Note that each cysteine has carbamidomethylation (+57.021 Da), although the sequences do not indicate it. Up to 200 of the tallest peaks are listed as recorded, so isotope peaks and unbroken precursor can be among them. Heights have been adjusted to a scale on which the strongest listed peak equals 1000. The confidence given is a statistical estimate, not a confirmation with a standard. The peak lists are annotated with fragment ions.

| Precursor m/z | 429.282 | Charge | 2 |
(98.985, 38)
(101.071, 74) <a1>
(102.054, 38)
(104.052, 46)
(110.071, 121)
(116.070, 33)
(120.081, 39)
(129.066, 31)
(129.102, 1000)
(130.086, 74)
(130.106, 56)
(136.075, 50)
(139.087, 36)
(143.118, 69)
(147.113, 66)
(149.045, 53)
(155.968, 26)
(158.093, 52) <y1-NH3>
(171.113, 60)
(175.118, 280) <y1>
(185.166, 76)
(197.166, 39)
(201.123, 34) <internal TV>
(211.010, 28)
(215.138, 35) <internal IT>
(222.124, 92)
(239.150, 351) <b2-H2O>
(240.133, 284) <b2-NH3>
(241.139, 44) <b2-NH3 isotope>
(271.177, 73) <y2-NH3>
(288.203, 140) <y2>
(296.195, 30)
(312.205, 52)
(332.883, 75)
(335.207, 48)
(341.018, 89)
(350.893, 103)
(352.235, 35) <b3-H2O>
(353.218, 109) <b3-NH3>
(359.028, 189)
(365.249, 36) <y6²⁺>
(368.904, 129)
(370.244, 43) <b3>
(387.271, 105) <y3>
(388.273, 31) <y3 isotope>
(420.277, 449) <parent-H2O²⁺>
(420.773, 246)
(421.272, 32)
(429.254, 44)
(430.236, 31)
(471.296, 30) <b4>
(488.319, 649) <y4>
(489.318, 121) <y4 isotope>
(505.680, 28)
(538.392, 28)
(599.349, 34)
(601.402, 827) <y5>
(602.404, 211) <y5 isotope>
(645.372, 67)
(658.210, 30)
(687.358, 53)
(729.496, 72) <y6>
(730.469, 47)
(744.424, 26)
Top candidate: QKITVLR
Reliability: very high
Modifications: none | Calculated mass: 856.5494 Da | Bonds covered: 6 of 6 | Precursor neutral mass: 856.549 Da

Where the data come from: Proteins were cut into peptides with trypsin. Peptide fragmentation: HCD.